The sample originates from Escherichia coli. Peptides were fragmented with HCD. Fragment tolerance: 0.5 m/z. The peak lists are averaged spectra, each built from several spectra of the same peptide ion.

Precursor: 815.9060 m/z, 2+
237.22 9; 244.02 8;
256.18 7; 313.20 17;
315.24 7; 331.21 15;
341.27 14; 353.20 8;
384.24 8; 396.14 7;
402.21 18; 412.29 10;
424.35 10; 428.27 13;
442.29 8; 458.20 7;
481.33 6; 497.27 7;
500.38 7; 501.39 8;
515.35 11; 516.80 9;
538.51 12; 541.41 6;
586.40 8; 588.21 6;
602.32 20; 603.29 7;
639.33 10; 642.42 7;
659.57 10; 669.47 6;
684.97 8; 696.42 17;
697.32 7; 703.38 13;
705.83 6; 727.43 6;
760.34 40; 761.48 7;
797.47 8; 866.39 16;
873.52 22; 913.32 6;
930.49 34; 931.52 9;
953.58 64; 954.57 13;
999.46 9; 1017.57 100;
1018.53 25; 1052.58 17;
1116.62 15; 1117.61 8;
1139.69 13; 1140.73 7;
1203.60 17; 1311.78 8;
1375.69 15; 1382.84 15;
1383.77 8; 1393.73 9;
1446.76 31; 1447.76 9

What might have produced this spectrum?
1. AIAGDSVSGL[Label:13C(6)]GTGGM[Oxidation]STK 0.99

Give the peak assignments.
256.18 b3, 313.20 b4, 428.27 b5, 497.27 b6-H2O, 500.38 y11-H2O^2+, 515.35 b6, 586.40 a7, 602.32 y13^2+, 697.32 y7, 873.52 y9, 930.49 y10, 931.52 y10 13C, 999.46 y11-H2O, 1017.57 y11, 1018.53 y11 13C, 1116.62 y12, 1117.61 y12 13C, 1203.60 y13, 1375.69 y15, 1446.76 y16, 1447.76 y16 13C

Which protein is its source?
Glutamate 5-kinase (proB, P0A7B5), residues 200 to 217.

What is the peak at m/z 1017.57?
m/z 1017.57 is due to y11, that is, the last 11 residues (SGLGTGGMSTK), charge 1+.

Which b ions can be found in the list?
b3, b4, b5 and b6.

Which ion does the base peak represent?
At m/z 1017.57 the ion is y11, which denotes the last 11 residues (SGLGTGGMSTK), charge 1+.